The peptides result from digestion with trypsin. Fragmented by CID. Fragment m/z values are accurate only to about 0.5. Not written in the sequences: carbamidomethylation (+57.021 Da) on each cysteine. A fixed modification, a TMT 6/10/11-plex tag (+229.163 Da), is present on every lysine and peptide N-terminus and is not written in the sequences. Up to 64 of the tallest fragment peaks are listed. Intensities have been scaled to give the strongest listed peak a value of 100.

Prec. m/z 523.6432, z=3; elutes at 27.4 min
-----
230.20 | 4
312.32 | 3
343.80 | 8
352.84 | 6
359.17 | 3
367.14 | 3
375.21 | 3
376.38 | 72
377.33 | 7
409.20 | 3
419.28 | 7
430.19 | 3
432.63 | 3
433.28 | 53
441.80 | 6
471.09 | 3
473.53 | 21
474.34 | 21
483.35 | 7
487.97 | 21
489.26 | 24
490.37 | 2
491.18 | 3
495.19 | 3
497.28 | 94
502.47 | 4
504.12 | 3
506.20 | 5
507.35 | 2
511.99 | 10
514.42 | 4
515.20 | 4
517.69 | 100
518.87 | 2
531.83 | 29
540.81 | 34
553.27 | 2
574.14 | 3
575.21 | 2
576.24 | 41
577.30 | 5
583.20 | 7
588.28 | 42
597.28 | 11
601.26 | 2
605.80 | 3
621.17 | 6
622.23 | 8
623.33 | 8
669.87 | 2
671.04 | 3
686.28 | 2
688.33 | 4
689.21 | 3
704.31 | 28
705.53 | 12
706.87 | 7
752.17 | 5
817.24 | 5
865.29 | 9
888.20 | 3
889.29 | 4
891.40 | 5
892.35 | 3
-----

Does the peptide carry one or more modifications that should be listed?
No, nothing to report.

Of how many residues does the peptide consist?
9 residues long.

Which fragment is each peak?
489.26 → y2
576.24 → y3
704.31 → y4
409.20 → y5²⁺
473.53 → y6²⁺
367.14 → b1
495.19 → b2
752.17 → b4
865.29 → b5
433.28 → b5²⁺
497.28 → b6²⁺
540.81 → b7²⁺
597.28 → b8²⁺
686.28 → y4-H2O
343.80 → y4-H2O²⁺
531.83 → b7-H2O²⁺
588.28 → b8-H2O²⁺
376.38 → y1 or b4²⁺
517.69 → precursor-H2O³⁺
490.37 → y2 13C
577.30 → y3 13C

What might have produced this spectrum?
HQQELQSLK (confident)